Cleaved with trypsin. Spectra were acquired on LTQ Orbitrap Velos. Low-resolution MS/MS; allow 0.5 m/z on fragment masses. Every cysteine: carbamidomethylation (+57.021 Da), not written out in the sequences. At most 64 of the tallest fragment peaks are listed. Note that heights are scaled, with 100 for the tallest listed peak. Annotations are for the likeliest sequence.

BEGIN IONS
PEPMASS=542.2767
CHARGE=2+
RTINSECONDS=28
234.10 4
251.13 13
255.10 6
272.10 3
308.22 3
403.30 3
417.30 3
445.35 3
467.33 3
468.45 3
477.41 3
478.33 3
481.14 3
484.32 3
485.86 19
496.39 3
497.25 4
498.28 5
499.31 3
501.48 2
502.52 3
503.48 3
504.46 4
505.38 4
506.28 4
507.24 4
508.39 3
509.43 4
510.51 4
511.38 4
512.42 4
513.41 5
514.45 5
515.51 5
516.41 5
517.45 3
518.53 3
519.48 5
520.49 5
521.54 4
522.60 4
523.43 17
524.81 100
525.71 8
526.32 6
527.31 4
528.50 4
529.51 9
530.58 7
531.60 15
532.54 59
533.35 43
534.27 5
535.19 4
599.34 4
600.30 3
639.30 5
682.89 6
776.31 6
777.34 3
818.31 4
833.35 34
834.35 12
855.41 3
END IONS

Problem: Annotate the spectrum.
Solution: {"639.30": "y5+", "776.31": "y6+ +H", "833.35": "y7+ +G", "485.86": "y8++ +H", "251.13": "b2+ +LH", "308.22": "b3+ +G", "777.34": "y6+ iso1", "834.35": "y7+ iso1"}

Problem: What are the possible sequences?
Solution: LHGHSFMVR (0.98)

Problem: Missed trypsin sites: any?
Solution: Missed cleavages: none.